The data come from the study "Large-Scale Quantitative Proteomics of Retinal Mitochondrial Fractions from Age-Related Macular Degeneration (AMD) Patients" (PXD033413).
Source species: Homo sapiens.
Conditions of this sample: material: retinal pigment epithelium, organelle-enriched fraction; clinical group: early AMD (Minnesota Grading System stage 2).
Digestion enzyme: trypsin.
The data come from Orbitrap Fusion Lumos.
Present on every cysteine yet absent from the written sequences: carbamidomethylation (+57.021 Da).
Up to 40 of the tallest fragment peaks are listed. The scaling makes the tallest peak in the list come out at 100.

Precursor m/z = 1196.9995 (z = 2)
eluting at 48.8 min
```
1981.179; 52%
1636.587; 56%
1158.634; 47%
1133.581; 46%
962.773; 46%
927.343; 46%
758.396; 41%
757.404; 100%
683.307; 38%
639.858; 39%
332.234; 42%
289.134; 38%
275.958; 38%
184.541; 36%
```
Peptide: GPVYHEYCECPEDPQAWQK
Conf.: 0.60
Other contenders: nothing close
Observed mass: 2391.984 Da
Fragment assignments:
| m/z | ion |
|---|---|
| 757.404 | y6 |
| 1636.587 | b13 |
| 683.307 | b6 |